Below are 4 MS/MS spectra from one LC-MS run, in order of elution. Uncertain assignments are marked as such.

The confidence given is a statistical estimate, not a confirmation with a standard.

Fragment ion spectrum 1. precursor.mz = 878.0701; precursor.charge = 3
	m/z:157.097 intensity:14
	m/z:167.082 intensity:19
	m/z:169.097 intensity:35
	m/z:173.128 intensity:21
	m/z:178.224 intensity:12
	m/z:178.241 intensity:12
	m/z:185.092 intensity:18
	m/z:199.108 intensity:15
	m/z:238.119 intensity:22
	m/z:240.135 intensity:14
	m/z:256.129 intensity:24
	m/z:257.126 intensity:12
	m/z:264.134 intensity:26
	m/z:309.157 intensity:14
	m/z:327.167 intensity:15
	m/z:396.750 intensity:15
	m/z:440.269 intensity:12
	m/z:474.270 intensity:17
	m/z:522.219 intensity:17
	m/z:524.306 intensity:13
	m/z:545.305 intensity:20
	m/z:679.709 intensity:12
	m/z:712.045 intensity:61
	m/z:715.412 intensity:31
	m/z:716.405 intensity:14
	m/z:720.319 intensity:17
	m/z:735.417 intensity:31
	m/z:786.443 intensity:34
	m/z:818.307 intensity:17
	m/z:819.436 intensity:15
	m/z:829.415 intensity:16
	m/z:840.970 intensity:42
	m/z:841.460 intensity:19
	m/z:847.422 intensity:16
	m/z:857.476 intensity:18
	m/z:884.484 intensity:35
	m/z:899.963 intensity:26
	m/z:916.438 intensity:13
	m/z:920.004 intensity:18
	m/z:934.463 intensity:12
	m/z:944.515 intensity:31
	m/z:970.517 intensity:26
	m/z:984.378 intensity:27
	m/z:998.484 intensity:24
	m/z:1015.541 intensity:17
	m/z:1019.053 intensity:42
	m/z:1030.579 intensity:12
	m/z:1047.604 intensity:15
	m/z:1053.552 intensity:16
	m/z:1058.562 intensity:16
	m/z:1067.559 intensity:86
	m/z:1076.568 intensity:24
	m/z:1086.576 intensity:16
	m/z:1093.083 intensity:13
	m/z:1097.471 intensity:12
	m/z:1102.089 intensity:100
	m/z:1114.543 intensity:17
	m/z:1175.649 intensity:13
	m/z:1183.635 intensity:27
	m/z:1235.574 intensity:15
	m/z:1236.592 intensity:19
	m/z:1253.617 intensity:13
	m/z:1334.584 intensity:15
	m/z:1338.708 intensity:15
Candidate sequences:
* NFS(+79.97)VGRQSSAPAS(+79.97)PAASAAGLAGQAAK [40%]
* NFS(+79.97)VGRQSS(+79.97)APASPAASAAGLAGQAAK [20%]
* NFSVGRQSS(+79.97)APAS(+79.97)PAASAAGLAGQAAK [15%]
* NFSVGRQS(+79.97)SAPAS(+79.97)PAASAAGLAGQAAK [5%]
* none of these [20%]
These differ only in where the modification sits.
Identified fragments (first sequence):
	m/z:157.097 intensity:14 id:?
	m/z:167.082 intensity:19 id:?
	m/z:169.097 intensity:35 id:?
	m/z:173.128 intensity:21 id:?
	m/z:178.224 intensity:12 id:?
	m/z:178.241 intensity:12 id:?
	m/z:185.092 intensity:18 id:?
	m/z:199.108 intensity:15 id:?
	m/z:238.119 intensity:22 id:?
	m/z:240.135 intensity:14 id:?
	m/z:256.129 intensity:24 id:?
	m/z:257.126 intensity:12 id:?
	m/z:264.134 intensity:26 id:?
	m/z:309.157 intensity:14 id:?
	m/z:327.167 intensity:15 id:?
	m/z:396.750 intensity:15 id:?
	m/z:440.269 intensity:12 id:?
	m/z:474.270 intensity:17 id:y5
	m/z:522.219 intensity:17 id:b9^2
	m/z:524.306 intensity:13 id:?
	m/z:545.305 intensity:20 id:y6
	m/z:679.709 intensity:12 id:?
	m/z:712.045 intensity:61 id:?
	m/z:715.412 intensity:31 id:y8
	m/z:716.405 intensity:14 id:?
	m/z:720.319 intensity:17 id:?
	m/z:735.417 intensity:31 id:?
	m/z:786.443 intensity:34 id:y9
	m/z:818.307 intensity:17 id:?
	m/z:819.436 intensity:15 id:?
	m/z:829.415 intensity:16 id:?
	m/z:840.970 intensity:42 id:?
	m/z:841.460 intensity:19 id:?
	m/z:847.422 intensity:16 id:?
	m/z:857.476 intensity:18 id:y10
	m/z:884.484 intensity:35 id:?
	m/z:899.963 intensity:26 id:?
	m/z:916.438 intensity:13 id:?
	m/z:920.004 intensity:18 id:?
	m/z:934.463 intensity:12 id:?
	m/z:944.515 intensity:31 id:y11
	m/z:970.517 intensity:26 id:?
	m/z:984.378 intensity:27 id:?
	m/z:998.484 intensity:24 id:?
	m/z:1015.541 intensity:17 id:y12
	m/z:1019.053 intensity:42 id:?
	m/z:1030.579 intensity:12 id:?
	m/z:1047.604 intensity:15 id:?
	m/z:1053.552 intensity:16 id:y24-H3PO4^2
	m/z:1058.562 intensity:16 id:?
	m/z:1067.559 intensity:86 id:?
	m/z:1076.568 intensity:24 id:?
	m/z:1086.576 intensity:16 id:y13
	m/z:1093.083 intensity:13 id:?
	m/z:1097.471 intensity:12 id:?
	m/z:1102.089 intensity:100 id:?
	m/z:1114.543 intensity:17 id:?
	m/z:1175.649 intensity:13 id:?
	m/z:1183.635 intensity:27 id:y14
	m/z:1235.574 intensity:15 id:?
	m/z:1236.592 intensity:19 id:?
	m/z:1253.617 intensity:13 id:?
	m/z:1334.584 intensity:15 id:?
	m/z:1338.708 intensity:15 id:?

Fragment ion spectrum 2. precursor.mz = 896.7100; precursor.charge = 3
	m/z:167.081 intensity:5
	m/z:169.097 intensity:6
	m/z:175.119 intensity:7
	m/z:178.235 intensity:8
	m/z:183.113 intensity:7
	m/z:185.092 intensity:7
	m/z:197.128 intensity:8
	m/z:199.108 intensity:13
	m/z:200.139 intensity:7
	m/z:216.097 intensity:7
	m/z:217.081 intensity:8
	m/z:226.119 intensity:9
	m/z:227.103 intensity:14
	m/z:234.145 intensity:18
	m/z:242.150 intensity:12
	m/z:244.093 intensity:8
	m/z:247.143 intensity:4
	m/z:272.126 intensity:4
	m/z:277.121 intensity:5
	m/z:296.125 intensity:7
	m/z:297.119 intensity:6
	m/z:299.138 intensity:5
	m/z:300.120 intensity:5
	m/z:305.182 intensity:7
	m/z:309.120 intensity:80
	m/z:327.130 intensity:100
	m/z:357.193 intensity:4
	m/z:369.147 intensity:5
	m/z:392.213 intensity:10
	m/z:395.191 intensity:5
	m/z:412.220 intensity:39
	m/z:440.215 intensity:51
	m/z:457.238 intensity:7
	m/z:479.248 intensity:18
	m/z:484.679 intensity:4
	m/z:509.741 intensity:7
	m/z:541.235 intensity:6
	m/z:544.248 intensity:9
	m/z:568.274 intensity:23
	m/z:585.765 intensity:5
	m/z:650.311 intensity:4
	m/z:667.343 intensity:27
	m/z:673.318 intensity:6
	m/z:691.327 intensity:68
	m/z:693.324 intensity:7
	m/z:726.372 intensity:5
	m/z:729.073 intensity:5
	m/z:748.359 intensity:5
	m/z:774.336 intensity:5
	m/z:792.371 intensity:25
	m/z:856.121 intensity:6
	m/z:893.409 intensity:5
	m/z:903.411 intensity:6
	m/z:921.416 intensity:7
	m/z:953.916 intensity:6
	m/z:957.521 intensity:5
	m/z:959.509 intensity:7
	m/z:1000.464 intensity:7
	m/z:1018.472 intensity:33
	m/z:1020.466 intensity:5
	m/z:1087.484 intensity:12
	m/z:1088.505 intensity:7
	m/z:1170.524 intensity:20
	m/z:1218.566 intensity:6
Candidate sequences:
* (-17.03)-QSQIQVFEDGADTTS(+79.97)PETPDSSASK [95%]
Chemical formula: C108H167N28O50P; Precursor error: -1.6 ppm
Identified fragments:
	m/z:167.081 intensity:5 id:?
	m/z:169.097 intensity:6 id:?
	m/z:175.119 intensity:7 id:?
	m/z:178.235 intensity:8 id:?
	m/z:183.113 intensity:7 id:?
	m/z:185.092 intensity:7 id:?
	m/z:197.128 intensity:8 id:?
	m/z:199.108 intensity:13 id:TP internal
	m/z:200.139 intensity:7 id:?
	m/z:216.097 intensity:7 id:SQ internal
	m/z:217.081 intensity:8 id:DT internal
	m/z:226.119 intensity:9 id:?
	m/z:227.103 intensity:14 id:PE internal
	m/z:234.145 intensity:18 id:y2
	m/z:242.150 intensity:12 id:QI internal
	m/z:244.093 intensity:8 id:DGA internal
	m/z:247.143 intensity:4 id:VF internal
	m/z:272.126 intensity:4 id:?
	m/z:277.121 intensity:5 id:FE internal
	m/z:296.125 intensity:7 id:?
	m/z:297.119 intensity:6 id:?
	m/z:299.138 intensity:5 id:a3
	m/z:300.120 intensity:5 id:PDS internal
	m/z:305.182 intensity:7 id:y3
	m/z:309.120 intensity:80 id:b3-H2O
	m/z:327.130 intensity:100 id:b3
	m/z:357.193 intensity:4 id:?
	m/z:369.147 intensity:5 id:?
	m/z:392.213 intensity:10 id:y4
	m/z:395.191 intensity:5 id:?
	m/z:412.220 intensity:39 id:a4
	m/z:440.215 intensity:51 id:b4
	m/z:457.238 intensity:7 id:?
	m/z:479.248 intensity:18 id:y5
	m/z:484.679 intensity:4 id:?
	m/z:509.741 intensity:7 id:y10^2
	m/z:541.235 intensity:6 id:?
	m/z:544.248 intensity:9 id:y11-H3PO4^2
	m/z:568.274 intensity:23 id:b5
	m/z:585.765 intensity:5 id:?
	m/z:650.311 intensity:4 id:b6-NH3
	m/z:667.343 intensity:27 id:b6
	m/z:673.318 intensity:6 id:y7-H2O
	m/z:691.327 intensity:68 id:y7
	m/z:693.324 intensity:7 id:?
	m/z:726.372 intensity:5 id:?
	m/z:729.073 intensity:5 id:?
	m/z:748.359 intensity:5 id:?
	m/z:774.336 intensity:5 id:?
	m/z:792.371 intensity:25 id:y8
	m/z:856.121 intensity:6 id:?
	m/z:893.409 intensity:5 id:?
	m/z:903.411 intensity:6 id:y9-H2O
	m/z:921.416 intensity:7 id:y9
	m/z:953.916 intensity:6 id:?
	m/z:957.521 intensity:5 id:?
	m/z:959.509 intensity:7 id:?
	m/z:1000.464 intensity:7 id:y10-H2O
	m/z:1018.472 intensity:33 id:y10
	m/z:1020.466 intensity:5 id:?
	m/z:1087.484 intensity:12 id:y11-H3PO4
	m/z:1088.505 intensity:7 id:?
	m/z:1170.524 intensity:20 id:?
	m/z:1218.566 intensity:6 id:?

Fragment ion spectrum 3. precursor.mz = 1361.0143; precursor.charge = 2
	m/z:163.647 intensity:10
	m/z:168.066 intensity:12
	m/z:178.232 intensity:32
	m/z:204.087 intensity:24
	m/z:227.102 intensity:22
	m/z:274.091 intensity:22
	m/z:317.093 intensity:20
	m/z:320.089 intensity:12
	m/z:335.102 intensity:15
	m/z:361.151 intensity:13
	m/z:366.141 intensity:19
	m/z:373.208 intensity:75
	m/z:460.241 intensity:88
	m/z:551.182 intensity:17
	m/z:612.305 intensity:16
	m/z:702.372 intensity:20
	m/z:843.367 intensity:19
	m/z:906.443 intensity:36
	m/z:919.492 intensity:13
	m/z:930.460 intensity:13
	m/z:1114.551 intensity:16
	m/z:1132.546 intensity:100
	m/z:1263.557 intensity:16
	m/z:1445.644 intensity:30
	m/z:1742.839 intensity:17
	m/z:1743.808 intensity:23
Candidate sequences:
* SSC(+57.02)SEYS(+79.97)PSIES(+79.97)DPEGFEISPEK [60%]
* SSC(+57.02)SEYS(+79.97)PS(+79.97)IESDPEGFEISPEK [10%]
* none of these [30%]
These differ only in where the modification sits.
Identified fragments (first sequence):
	m/z:163.647 intensity:10 id:?
	m/z:168.066 intensity:12 id:?
	m/z:178.232 intensity:32 id:?
	m/z:204.087 intensity:24 id:?
	m/z:227.102 intensity:22 id:PE internal
	m/z:274.091 intensity:22 id:?
	m/z:317.093 intensity:20 id:b3-H2O
	m/z:320.089 intensity:12 id:?
	m/z:335.102 intensity:15 id:b3
	m/z:361.151 intensity:13 id:?
	m/z:366.141 intensity:19 id:?
	m/z:373.208 intensity:75 id:y3
	m/z:460.241 intensity:88 id:y4
	m/z:551.182 intensity:17 id:b5
	m/z:612.305 intensity:16 id:?
	m/z:702.372 intensity:20 id:y6
	m/z:843.367 intensity:19 id:?
	m/z:906.443 intensity:36 id:y8
	m/z:919.492 intensity:13 id:?
	m/z:930.460 intensity:13 id:?
	m/z:1114.551 intensity:16 id:y10-H2O
	m/z:1132.546 intensity:100 id:y10
	m/z:1263.557 intensity:16 id:?
	m/z:1445.644 intensity:30 id:y13-H3PO4
	m/z:1742.839 intensity:17 id:y16-H3PO4
	m/z:1743.808 intensity:23 id:?

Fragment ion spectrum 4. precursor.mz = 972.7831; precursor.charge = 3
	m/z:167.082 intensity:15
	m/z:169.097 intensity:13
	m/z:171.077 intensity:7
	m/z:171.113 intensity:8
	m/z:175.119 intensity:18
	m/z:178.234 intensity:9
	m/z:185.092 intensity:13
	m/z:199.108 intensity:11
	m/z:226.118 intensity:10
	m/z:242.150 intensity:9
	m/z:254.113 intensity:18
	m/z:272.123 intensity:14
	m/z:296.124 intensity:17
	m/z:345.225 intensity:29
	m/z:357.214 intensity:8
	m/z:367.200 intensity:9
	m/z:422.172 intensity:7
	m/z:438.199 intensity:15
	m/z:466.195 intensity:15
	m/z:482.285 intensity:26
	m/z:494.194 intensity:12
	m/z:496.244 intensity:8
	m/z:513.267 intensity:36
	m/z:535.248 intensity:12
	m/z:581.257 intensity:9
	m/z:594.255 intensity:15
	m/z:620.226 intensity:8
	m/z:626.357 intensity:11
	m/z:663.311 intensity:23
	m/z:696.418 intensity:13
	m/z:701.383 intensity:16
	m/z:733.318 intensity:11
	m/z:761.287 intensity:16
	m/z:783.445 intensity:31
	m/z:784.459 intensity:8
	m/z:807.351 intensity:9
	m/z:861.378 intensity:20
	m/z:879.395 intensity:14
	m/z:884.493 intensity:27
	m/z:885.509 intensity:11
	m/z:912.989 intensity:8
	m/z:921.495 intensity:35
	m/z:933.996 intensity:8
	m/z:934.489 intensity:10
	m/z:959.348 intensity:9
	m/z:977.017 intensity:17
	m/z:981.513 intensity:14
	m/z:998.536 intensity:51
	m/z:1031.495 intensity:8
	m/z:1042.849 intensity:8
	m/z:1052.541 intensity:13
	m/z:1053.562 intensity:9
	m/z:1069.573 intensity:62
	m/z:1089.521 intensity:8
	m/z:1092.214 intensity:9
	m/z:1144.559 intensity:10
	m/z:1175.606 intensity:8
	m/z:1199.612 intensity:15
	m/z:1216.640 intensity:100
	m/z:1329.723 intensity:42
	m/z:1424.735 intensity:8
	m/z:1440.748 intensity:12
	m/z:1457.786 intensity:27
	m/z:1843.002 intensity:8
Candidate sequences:
* ES(+79.97)PS(+79.97)EGSLQPSSIQIFANTSTLHGIR [45%]
* ES(+79.97)PSEGS(+79.97)LQPSSIQIFANTSTLHGIR [40%]
* ESPS(+79.97)EGS(+79.97)LQPSSIQIFANTSTLHGIR [10%]
These differ only in where the modification sits.
Identified fragments (first sequence):
	m/z:167.082 intensity:15 id:PS-H2O internal
	m/z:169.097 intensity:13 id:?
	m/z:171.077 intensity:7 id:?
	m/z:171.113 intensity:8 id:GI internal
	m/z:175.119 intensity:18 id:y1
	m/z:178.234 intensity:9 id:?
	m/z:185.092 intensity:13 id:PS internal
	m/z:199.108 intensity:11 id:?
	m/z:226.118 intensity:10 id:QP internal
	m/z:242.150 intensity:9 id:LQ internal
	m/z:254.113 intensity:18 id:PSS-H2O internal
	m/z:272.123 intensity:14 id:PSS internal
	m/z:296.124 intensity:17 id:b3-H3PO4
	m/z:345.225 intensity:29 id:y3
	m/z:357.214 intensity:8 id:?
	m/z:367.200 intensity:9 id:?
	m/z:422.172 intensity:7 id:?
	m/z:438.199 intensity:15 id:?
	m/z:466.195 intensity:15 id:?
	m/z:482.285 intensity:26 id:y4
	m/z:494.194 intensity:12 id:?
	m/z:496.244 intensity:8 id:?
	m/z:513.267 intensity:36 id:PSSIQ internal
	m/z:535.248 intensity:12 id:?
	m/z:581.257 intensity:9 id:?
	m/z:594.255 intensity:15 id:?
	m/z:620.226 intensity:8 id:?
	m/z:626.357 intensity:11 id:?
	m/z:663.311 intensity:23 id:?
	m/z:696.418 intensity:13 id:y6
	m/z:701.383 intensity:16 id:?
	m/z:733.318 intensity:11 id:?
	m/z:761.287 intensity:16 id:?
	m/z:783.445 intensity:31 id:y7
	m/z:784.459 intensity:8 id:?
	m/z:807.351 intensity:9 id:?
	m/z:861.378 intensity:20 id:?
	m/z:879.395 intensity:14 id:?
	m/z:884.493 intensity:27 id:y8
	m/z:885.509 intensity:11 id:?
	m/z:912.989 intensity:8 id:y17-NH3^2
	m/z:921.495 intensity:35 id:y17^2
	m/z:933.996 intensity:8 id:?
	m/z:934.489 intensity:10 id:?
	m/z:959.348 intensity:9 id:?
	m/z:977.017 intensity:17 id:y18-NH3^2
	m/z:981.513 intensity:14 id:y9-NH3
	m/z:998.536 intensity:51 id:y9
	m/z:1031.495 intensity:8 id:?
	m/z:1042.849 intensity:8 id:?
	m/z:1052.541 intensity:13 id:y10-NH3
	m/z:1053.562 intensity:9 id:?
	m/z:1069.573 intensity:62 id:y10
	m/z:1089.521 intensity:8 id:?
	m/z:1092.214 intensity:9 id:?
	m/z:1144.559 intensity:10 id:?
	m/z:1175.606 intensity:8 id:?
	m/z:1199.612 intensity:15 id:y11-NH3
	m/z:1216.640 intensity:100 id:y11
	m/z:1329.723 intensity:42 id:y12
	m/z:1424.735 intensity:8 id:?
	m/z:1440.748 intensity:12 id:y13-NH3
	m/z:1457.786 intensity:27 id:y13
	m/z:1843.002 intensity:8 id:?

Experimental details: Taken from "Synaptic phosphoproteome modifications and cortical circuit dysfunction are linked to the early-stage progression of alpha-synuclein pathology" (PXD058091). The sample was prepared from Mus musculus. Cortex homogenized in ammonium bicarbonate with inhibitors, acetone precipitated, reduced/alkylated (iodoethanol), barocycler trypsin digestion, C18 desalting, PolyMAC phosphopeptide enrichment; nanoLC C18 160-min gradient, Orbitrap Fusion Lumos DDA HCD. Sample details: strain: C57; material: sensorimotor cortex homogenate; treatment: monomeric alpha-synuclein (control); time: 3 months post-injection; extract: phosphopeptide enrichment (PolyMAC). Peptides were produced with trypsin as the protease. Spectra were recorded on Orbitrap Fusion Lumos using HCD fragmentation.